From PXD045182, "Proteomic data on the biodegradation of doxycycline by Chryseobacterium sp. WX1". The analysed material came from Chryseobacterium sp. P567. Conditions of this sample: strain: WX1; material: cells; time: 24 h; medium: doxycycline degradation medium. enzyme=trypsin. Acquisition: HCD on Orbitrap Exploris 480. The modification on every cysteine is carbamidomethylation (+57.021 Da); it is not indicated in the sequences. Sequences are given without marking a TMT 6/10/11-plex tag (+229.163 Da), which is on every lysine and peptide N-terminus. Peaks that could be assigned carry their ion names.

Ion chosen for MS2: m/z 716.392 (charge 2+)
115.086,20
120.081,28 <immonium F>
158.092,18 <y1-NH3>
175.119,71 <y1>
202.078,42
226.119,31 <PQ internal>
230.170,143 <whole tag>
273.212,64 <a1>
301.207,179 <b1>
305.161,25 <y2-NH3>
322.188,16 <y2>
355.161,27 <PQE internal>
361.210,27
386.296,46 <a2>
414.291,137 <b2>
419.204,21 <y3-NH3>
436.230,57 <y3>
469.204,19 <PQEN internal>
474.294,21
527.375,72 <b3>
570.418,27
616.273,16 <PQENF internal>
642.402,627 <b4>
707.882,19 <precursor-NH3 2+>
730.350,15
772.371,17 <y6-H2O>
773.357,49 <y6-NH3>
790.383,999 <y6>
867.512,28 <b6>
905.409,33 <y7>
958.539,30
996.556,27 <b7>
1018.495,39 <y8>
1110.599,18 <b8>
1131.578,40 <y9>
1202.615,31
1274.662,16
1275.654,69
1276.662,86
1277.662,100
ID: AIIDPQENFR
Assignment confidence: 99%
Formula: C61[13C]4H103N16[15N]O19 | Monoisotopic mass: 1430.7721 Da | Matched intensity: 86% | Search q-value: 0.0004 | Cleavage: one end was not made by the enzyme | Order taken from the database: P5-Q6